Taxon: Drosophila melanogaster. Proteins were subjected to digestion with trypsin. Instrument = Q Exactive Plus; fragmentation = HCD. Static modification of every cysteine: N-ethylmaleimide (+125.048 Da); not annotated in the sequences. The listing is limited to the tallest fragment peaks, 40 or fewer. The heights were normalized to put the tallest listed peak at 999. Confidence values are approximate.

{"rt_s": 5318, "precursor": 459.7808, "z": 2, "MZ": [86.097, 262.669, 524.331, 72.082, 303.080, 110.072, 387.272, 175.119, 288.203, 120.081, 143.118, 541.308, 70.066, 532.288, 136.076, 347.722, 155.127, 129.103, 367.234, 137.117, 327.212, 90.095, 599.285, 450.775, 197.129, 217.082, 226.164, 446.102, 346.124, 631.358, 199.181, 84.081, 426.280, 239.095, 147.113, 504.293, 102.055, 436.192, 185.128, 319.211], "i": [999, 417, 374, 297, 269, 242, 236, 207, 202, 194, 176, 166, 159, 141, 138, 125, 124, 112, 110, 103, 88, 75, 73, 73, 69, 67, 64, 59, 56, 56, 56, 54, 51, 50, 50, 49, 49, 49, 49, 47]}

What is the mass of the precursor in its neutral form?
It is 917.547 Da, since (m/z − 1.00728) × 2 gives that value.

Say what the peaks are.
86.097 = imm(L/I), 262.669 = y4++, 524.331 = y4, 72.082 = imm(V), 110.072 = imm(H), 387.272 = y3, 175.119 = y1, 288.203 = y2, 532.288 = b5, 347.722 = y6++, 450.775 = prec-H2O++, 197.129 = a2, 631.358 = b6, 504.293 = a5, 319.211 = y5++

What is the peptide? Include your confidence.
  (pyro)-QLGIHVLR (prob. 0.99)

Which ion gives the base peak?
m/z 86.097 is imm(L/I): the immonium ion of leucine or isoleucine.

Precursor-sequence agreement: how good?
m/z calculated: 459.7796. Resulting error: +2.6 ppm.